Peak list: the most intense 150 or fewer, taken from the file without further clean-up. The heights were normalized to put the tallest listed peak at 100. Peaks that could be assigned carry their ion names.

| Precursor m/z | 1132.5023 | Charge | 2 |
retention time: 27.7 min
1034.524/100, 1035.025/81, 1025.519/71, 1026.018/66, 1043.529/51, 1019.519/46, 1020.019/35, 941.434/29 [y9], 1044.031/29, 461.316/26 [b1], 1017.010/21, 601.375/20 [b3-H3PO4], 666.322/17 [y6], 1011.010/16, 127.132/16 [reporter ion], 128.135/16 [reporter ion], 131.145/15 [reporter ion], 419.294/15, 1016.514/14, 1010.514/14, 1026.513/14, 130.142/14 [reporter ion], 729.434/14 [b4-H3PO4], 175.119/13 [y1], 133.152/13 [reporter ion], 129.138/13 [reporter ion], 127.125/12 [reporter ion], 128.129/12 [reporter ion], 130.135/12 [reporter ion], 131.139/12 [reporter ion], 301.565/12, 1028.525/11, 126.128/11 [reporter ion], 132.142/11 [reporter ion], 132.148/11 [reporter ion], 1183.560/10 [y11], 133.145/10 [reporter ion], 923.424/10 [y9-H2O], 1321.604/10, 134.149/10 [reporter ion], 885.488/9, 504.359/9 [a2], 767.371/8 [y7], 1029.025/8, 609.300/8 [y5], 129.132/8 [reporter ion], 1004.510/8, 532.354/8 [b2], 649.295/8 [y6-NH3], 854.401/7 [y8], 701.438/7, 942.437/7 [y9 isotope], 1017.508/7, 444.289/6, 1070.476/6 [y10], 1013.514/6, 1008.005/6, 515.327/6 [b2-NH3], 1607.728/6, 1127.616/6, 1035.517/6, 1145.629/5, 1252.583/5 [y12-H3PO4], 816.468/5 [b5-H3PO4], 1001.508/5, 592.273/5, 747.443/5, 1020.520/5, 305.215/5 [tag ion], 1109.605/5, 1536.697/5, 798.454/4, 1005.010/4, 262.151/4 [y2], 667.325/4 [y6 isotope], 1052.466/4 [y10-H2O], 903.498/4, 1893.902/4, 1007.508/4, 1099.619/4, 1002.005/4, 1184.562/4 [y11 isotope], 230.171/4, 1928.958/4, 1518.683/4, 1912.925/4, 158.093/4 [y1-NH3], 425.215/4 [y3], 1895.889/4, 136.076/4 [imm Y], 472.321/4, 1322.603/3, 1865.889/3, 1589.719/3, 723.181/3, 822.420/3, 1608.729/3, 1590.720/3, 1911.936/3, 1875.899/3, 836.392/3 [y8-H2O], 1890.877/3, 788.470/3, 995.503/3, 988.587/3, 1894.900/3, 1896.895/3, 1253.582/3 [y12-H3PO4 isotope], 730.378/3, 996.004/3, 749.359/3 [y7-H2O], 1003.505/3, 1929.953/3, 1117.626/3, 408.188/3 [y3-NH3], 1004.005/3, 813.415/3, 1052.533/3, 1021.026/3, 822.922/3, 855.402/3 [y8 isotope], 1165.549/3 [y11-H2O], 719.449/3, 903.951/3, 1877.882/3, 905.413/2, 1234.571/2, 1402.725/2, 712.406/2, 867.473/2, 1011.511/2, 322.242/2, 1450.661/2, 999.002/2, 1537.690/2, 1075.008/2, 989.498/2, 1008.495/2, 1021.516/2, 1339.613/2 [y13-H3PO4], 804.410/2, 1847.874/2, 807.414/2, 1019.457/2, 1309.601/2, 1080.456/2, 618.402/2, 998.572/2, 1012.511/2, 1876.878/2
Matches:
1. (tmtpro)-RAS(ph)QSS(ph)LESSTGPSYSR (confidence 45%)
2. (tmtpro)-RAS(ph)QSSLES(ph)STGPSYSR (confidence 35%)
3. (tmtpro)-RAS(ph)QSSLESS(ph)TGPSYSR (confidence 5%)
4. (tmtpro)-RASQS(ph)S(ph)LESSTGPSYSR (confidence 5%)
The site of the modification is ambiguous.
Source protein: Regulating synaptic membrane exocytosis protein 2 (Rims2, Q9EQZ7)
Protein's organism: Mus musculus
Measured neutral mass: 2262.990 Da

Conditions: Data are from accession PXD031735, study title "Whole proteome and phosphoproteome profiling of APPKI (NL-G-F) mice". The sample originates from Mus musculus. Sample details: material: brain. Cleavage enzyme: trypsin. Spectra from Q Exactive HF, fragmentation method HCD.